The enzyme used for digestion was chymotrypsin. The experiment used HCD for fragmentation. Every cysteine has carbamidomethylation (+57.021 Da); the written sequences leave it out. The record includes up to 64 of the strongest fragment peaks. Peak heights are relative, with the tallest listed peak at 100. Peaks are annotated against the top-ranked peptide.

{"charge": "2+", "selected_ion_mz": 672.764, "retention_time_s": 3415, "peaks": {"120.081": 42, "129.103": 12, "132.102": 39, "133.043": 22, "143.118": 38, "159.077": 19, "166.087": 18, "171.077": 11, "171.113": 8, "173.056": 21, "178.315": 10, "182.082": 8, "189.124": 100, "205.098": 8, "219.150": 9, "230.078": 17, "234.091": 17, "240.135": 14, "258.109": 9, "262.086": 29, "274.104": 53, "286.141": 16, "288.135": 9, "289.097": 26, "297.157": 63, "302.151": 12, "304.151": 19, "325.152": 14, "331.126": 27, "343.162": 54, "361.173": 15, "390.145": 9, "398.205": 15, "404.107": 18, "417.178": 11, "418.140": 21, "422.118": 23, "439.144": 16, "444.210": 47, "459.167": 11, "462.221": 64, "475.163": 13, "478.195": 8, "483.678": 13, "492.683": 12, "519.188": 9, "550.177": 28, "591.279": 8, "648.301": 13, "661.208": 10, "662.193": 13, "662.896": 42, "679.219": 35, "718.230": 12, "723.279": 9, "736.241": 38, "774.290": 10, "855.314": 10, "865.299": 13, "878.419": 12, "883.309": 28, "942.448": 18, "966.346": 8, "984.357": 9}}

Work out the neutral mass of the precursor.
1343.513 Da. Working: subtract the proton mass 1.00728 from the m/z, then multiply by 2.

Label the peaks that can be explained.
y1 +L at 132.10, y2 +G at 189.12, y3 +D at 304.15, y4 +G at 361.17, y5 +T at 462.22, b2 +CT at 262.09, b3 +C at 422.12, b4 +Q at 550.18, b5 +E at 679.22, b6 +G at 736.24, b7 +F at 883.31, b8 +T at 984.36, y2-18 at 171.11, y3-18 at 286.14, y4-18 at 343.16, y5-18 at 444.21, y6-18 at 591.28, y7-18 at 648.30, b3-18 at 404.11, b5-18 at 661.21, b5-17 at 662.19, b6-18 at 718.23, b7-18 at 865.30, b8-18 at 966.35, a1 at 133.04, a2 at 234.09, a7 at 855.31, internal-TG at 159.08, internal-GD at 173.06, internal-GF at 205.10, internal-GDG at 230.08, internal-QE at 258.11, internal-TGD at 274.10, internal-CQ at 289.10, internal-TGDG at 331.13, internal-TCQ at 390.15, internal-CQE at 418.14, internal-CQEG at 475.16, internal-TCQE at 519.19, imm. F at 120.08

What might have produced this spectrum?
1) CTCQEGFTGDGL, 99%

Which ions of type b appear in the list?
b2, b3, b4, b5, b6, b7 and b8.

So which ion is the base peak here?
Peak m/z 189.124 -> y2: the last 2 residues (GL), charge 1+.

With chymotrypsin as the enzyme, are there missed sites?
The sequence shows 1: after F7.